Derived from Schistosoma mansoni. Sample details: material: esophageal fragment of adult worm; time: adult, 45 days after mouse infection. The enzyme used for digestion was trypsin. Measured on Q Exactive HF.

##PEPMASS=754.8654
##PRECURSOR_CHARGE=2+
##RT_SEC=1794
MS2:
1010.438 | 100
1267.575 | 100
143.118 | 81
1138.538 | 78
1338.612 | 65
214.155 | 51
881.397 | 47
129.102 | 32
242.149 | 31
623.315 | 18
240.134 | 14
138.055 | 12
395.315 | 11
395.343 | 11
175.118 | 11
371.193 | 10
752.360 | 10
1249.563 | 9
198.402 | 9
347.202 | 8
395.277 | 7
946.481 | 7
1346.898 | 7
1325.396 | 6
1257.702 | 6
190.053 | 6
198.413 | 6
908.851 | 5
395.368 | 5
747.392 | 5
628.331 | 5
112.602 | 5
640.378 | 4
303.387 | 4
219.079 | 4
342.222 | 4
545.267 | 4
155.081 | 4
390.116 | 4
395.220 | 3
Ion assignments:
1010.438 → y8
1267.575 → y10
143.118 → a1
1138.538 → y9
1338.612 → y11
214.155 → a2
881.397 → y7
242.149 → b2
623.315 → y5
175.118 → y1
371.193 → b3
752.360 → y6
1249.563 → y10-H2O
347.202 → y3
628.331 → b5
First choice: [+57.0215]-LAEKEEEFEATR
Posterior probability: 0.80
Neutral mass: 1507.716 Da